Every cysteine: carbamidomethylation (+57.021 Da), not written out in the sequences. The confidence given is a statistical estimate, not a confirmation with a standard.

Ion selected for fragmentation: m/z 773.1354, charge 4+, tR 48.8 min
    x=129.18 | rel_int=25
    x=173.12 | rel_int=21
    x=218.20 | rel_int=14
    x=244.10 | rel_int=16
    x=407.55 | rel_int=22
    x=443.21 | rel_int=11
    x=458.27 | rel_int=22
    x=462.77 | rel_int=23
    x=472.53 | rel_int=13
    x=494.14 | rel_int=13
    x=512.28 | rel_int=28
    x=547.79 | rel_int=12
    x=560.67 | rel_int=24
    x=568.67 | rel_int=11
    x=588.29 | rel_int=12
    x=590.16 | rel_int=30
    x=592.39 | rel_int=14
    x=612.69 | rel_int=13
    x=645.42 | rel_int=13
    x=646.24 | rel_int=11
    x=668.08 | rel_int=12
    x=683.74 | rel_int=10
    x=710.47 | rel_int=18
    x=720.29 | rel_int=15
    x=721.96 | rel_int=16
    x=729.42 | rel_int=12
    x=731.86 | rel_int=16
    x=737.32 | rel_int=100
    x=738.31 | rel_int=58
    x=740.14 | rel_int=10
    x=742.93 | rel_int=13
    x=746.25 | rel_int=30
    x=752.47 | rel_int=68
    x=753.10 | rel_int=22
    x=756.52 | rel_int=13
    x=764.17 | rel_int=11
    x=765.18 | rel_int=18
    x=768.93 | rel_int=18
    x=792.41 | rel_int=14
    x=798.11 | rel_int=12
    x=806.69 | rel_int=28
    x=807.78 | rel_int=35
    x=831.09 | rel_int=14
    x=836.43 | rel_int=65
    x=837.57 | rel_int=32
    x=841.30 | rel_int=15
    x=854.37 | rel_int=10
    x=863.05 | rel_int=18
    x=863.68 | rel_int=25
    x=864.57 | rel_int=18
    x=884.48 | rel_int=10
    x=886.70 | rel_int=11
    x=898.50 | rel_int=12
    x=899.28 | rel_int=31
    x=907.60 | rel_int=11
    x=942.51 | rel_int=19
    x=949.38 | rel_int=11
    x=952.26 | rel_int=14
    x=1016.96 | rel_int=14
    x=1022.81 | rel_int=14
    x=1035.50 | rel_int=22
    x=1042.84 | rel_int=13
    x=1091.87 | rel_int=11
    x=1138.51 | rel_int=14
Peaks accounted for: 129.18 -> y1-H2O, 218.20 -> y2, 458.27 -> y4-NH3, 588.29 -> b5, 590.16 -> y5, 645.42 -> b6, 720.29 -> y6-NH3, 737.32 -> y6, 738.31 -> y6 isotope, 740.14 -> y14^2, 752.47 -> b22^3, 768.93 -> precursor-H2O^4, 806.69 -> b15^2, 836.43 -> y7, 837.57 -> y7 isotope, 841.30 -> b8, 863.05 -> b16^2, 898.50 -> b17^2, 907.60 -> y8, 942.51 -> b9, 1035.50 -> b20^2
Best hit: KVECAGPVTVAQKDQIATGDNAVFDQEAK - confident
Elemental formula: C131H213N37O47S; Precursor mass error: -0.3 ppm; Share of listed intensity explained: 47%; Residues the ladder does not order: K1-A5, P7-V8, V10-Q15, T18-D20, D25-E27, A28-K29

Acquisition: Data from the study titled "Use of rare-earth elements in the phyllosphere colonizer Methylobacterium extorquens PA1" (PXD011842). The sample comes from Methylorubrum extorquens PA1. Recorded for this sample: strain: PA1; material: bacterial cells. The digestion used trypsin. Acquisition details: instrument Orbitrap Fusion, fragmentation HCD. The fragment scans are low resolution (about ±0.5 m/z).